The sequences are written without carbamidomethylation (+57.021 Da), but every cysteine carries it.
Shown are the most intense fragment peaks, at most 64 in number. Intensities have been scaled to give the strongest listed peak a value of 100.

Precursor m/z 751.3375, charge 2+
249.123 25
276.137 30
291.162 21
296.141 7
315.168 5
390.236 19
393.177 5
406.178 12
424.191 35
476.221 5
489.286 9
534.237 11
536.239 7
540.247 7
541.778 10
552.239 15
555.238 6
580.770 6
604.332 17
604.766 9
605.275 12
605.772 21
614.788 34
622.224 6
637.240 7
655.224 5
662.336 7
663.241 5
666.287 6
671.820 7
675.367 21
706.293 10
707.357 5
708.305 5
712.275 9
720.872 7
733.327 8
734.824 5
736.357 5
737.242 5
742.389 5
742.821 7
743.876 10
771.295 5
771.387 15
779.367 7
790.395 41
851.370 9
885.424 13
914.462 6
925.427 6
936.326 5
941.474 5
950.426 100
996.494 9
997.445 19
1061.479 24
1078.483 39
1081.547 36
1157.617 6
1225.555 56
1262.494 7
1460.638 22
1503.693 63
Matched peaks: 950.426 [y(9)+]; 1225.555 [y(11)+]; 790.395 [y(8)+]; 1078.483 [y(10)+]; 424.191 [b(3)+]; 276.137 [FQ internal]; 249.123 [a(2)+]; 675.367 [y(7)+]; 291.162 [y(3)+]; 390.236 [y(4)+]; 604.332 [y(6)+]; 552.239 [b(4)+]; 406.178 [b(3)-H2O+]; 534.237 [b(4)-H2O+]; 712.275 [b(5)+]; 604.766 [y(11)-NH3++]; 742.821 [p-NH3++]
Top candidate: EFFQCDADVVGSK [99%]
Formula: C65H96N16O23S | Monoisotopic mass: 1500.6555 Da | Precursor mass error: +3.3 ppm | Bonds covered: 8 of 12 | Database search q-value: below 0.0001 | Protein: Histidine--tRNA ligase (hisS, A5F9R5) | Protein positions: 161-173 | Taxon: Flavobacterium johnsoniae | Observed mass: 1500.660 Da

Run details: Sample: Flavobacterium johnsoniae. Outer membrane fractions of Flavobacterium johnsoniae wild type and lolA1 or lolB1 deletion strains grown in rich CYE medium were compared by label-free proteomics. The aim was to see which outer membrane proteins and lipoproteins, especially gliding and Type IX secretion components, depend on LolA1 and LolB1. Digestion was done with trypsin. Tandem mass spectra were obtained on timsTOF Pro.